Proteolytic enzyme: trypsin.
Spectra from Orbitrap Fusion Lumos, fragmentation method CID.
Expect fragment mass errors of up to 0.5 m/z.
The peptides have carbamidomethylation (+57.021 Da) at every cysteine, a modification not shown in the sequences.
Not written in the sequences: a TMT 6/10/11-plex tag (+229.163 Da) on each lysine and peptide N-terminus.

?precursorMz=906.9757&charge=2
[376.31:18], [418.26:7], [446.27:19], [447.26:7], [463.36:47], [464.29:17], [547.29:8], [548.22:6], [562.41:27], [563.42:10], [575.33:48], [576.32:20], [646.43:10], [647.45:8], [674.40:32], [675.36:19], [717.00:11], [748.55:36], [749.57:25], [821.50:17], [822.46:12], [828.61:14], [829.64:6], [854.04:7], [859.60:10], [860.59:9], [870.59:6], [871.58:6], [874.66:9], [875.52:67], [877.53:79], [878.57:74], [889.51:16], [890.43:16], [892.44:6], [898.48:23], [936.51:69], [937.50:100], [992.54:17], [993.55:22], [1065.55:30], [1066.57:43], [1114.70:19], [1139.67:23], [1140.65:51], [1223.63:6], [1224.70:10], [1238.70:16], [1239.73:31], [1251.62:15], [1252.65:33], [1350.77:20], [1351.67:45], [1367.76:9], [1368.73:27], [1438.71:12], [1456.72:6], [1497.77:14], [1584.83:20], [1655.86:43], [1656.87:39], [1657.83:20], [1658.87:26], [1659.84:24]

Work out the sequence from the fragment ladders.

The precursor m/z of 906.9757 at charge 2+ translates to a neutral mass of 1811.937 Da.

The y series is read from the C-terminus and starts from water plus a proton (19.018):
y1 376.31: +357.29 = K(+229.16)
y2 463.36: +87.05 = S
y3 562.41: +99.05 = V
y4 748.55: +186.14 = W
y5 877.53: +128.98 = E
y6 992.54: +115.01 = D
y7 1139.67: +147.13 = F
y8 1238.70: +99.03 = V
y9 1367.76: +129.06 = E
The gap from the last y ion to the whole peptide (MH+) is 445.18, which corresponds to a gap that may be D + T, or E + S, after taking off the terminal +229.16 (this step gives no order)

For the b series, read from the N-terminus and start from a proton (1.007):
b2 446.27: +445.26 = a gap that may be D + T, or E + S, after taking off the terminal +229.16 (this step gives no order)
b3 575.33: +129.06 = E
b4 674.40: +99.07 = V
b5 821.50: +147.10 = F
b6 936.51: +115.01 = D
b7 1065.55: +129.04 = E
b8 1251.62: +186.07 = W
Gap between the last b ion and the whole peptide (MH+, less water): 543.31 = a gap that may be K(+229.16) + W (this step gives no order)

From these steps alone: [gap 445.26]EVFDEWVSK.

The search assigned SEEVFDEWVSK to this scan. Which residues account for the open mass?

445.26 Da is [TMT6plex]-SE, whose residues add up to 445.238.
Whole peptide: calculated 1811.935 Da, measured 1811.937.

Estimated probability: 99%
Annotated peaks: y1 at 376.31, y2 at 463.36, y3 at 562.41, y4 at 748.55, y5 at 877.53, y6 at 992.54, y7 at 1139.67, y8 at 1238.70, y9 at 1367.76, b2 at 446.27, b3 at 575.33, b4 at 674.40, b5 at 821.50, b6 at 936.51, b7 at 1065.55, b8 at 1251.62, y5-H2O at 859.60, a2 at 418.26, a3 at 547.29, a4 at 646.43, a8 at 1223.63, b9 or y9-NH3 at 1350.77, b2 M+1 at 447.26, y2 M+1 at 464.29, y3 M+1 at 563.42, b3 M+1 at 576.32, b4 M+1 at 675.36